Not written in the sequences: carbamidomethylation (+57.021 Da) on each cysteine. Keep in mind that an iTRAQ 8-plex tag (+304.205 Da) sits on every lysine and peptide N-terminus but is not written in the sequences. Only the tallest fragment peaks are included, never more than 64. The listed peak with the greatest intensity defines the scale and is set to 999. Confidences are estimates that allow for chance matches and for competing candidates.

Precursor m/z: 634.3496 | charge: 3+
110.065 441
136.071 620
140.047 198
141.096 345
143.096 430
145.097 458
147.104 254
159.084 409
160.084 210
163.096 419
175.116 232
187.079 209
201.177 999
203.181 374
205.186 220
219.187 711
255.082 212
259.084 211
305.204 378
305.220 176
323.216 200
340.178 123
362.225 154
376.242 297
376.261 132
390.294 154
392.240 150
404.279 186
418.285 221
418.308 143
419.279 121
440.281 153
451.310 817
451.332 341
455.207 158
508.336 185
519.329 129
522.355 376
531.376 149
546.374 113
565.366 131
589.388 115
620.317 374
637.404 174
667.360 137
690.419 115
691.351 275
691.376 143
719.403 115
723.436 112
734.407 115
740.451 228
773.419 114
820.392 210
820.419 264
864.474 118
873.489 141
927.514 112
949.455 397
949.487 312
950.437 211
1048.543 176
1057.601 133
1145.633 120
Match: AEDAEEVLSMAK, almost certain
Monoisotopic mass: 1900.0073 Da
Mass error: +10.3 ppm
Bond coverage: 7 of 11
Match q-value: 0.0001
Residues whose order the peaks leave open: E2-D3, V7-M10
Peaks accounted for:
| m/z | ion |
|---|---|
| 451.31 | y1+ |
| 522.36 | y2+ |
| 376.24 | b1+ |
| 620.32 | b3+ |
| 691.35 | b4+ |
| 820.39 | b5+ |
| 949.46 | b6+ |

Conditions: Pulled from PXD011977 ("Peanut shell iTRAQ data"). Source organism: Arachis hypogaea. Sample details: run type: fraction series; material: shell; extract: high-pH reversed-phase peptide fraction; itraq channels: mixed treatment conditions. The proteins were cleaved with trypsin. The instrument used was TripleTOF 5600.